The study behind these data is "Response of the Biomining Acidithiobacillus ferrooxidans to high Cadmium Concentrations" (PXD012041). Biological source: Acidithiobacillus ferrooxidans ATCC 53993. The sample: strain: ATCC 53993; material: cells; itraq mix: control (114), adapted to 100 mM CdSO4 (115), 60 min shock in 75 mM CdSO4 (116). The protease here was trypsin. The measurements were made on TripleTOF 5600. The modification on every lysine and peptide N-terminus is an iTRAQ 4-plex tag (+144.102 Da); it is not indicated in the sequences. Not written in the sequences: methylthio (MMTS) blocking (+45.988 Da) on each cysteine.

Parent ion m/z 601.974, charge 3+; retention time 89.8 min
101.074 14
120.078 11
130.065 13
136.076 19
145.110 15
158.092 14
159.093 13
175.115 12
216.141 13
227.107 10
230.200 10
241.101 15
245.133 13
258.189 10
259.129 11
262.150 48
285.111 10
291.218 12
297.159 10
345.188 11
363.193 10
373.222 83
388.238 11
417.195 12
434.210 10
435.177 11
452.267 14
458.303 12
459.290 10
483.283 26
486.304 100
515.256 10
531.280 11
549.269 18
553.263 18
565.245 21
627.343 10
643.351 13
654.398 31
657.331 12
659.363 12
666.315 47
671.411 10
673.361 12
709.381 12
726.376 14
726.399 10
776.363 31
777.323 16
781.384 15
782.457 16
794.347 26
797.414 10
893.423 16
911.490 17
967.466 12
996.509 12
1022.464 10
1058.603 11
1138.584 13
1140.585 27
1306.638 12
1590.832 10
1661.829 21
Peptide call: IDLPAQEVQTMGDSR, probability 0.99
Formula: C72[13C]3H126N21[15N]O27S
Intensity explained: 41%
Taxon: Acidithiobacillus ferrooxidans
Order not shown by the fragments: P4-A5, Q9-T10, M11-D13, S14-R15
Matched peaks: cleaved tag = 145.110; y1-NH3 = 158.092; a1 = 230.200; b1 = 258.189; y2 = 262.150; internal PAQ = 297.159; b2 = 373.222; a3 = 458.303; b3 = 486.304; y5 = 565.245; b5 = 654.398; y7-NH3 = 777.323; b6 = 782.457; y7 = 794.347; y8 = 893.423; b7 = 911.490; y9 = 1022.464